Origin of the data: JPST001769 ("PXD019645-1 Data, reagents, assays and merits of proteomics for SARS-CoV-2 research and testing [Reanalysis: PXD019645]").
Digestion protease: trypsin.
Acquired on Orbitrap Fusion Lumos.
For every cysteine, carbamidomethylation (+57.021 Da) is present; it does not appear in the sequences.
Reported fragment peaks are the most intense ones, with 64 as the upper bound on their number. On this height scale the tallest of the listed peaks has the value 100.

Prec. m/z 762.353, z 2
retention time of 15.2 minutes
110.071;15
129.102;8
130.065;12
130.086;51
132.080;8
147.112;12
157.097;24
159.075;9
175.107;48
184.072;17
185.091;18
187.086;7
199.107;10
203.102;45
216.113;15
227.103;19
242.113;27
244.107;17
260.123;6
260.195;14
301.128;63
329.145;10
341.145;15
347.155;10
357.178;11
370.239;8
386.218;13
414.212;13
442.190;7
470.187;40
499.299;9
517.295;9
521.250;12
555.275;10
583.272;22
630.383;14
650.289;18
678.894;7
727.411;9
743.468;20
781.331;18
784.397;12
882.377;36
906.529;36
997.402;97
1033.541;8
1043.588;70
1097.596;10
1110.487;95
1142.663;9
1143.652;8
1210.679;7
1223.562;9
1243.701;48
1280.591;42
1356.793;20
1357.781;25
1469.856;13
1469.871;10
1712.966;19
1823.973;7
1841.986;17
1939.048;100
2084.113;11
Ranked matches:
1) GWGLLDTMEQMSR, 0.99
Modified residues: none
Chemical formula: C64H102N18O21S2
Backbone bonds with an ion: 8 of 12
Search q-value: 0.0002
Order taken from the database: G1-W2, Q10-R13
Matched peaks:
216.113,a2
244.107,b2
301.128,b3
386.218,a4
414.212,b4
521.250,y4
650.289,y5
781.331,y6
882.377,y7
997.402,y8
1110.487,y9
1223.562,y10
1280.591,y11